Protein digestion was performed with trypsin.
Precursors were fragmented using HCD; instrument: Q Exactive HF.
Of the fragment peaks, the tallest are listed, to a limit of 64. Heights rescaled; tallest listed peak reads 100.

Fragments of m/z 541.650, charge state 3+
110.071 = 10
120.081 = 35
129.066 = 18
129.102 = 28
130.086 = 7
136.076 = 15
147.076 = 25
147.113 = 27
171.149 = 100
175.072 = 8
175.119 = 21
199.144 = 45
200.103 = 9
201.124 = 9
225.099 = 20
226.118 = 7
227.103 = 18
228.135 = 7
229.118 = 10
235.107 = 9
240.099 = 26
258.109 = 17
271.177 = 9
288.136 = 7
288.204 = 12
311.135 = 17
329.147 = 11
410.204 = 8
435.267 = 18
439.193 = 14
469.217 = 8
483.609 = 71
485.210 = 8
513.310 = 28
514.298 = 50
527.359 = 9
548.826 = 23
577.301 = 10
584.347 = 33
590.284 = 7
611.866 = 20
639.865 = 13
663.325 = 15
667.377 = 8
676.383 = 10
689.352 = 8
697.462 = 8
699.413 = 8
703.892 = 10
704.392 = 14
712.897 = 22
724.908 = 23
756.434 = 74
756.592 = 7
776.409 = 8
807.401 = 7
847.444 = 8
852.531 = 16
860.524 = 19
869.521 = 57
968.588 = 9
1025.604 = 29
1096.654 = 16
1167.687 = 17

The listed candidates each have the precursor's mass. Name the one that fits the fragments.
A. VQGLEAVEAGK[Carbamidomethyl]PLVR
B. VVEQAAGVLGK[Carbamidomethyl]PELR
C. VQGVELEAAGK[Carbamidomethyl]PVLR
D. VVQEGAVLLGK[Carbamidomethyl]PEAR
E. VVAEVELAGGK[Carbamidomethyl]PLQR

Option B.

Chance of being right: 90%
Fragment ions:
175.12 y1
288.20 y2
514.30 y4
699.41 y5
756.43 y6
869.52 y7
435.27 y7^2+
968.59 y8
1025.60 y9
513.31 y9^2+
1096.65 y10
548.83 y10^2+
1167.69 y11
584.35 y11^2+
712.90 y13^2+
199.14 b2
724.91 b14^2+
271.18 y2-NH3
639.87 y12-NH3^2+
703.89 y13-H2O^2+
704.39 y13-NH3^2+
171.15 a2
129.07 internal AG
200.10 internal QA
201.12 internal VE-CO
227.10 internal PE
228.14 internal AGV
229.12 internal VE
240.10 internal EQ-H2O
258.11 internal EQ
311.14 internal EQA-H2O
329.15 internal EQA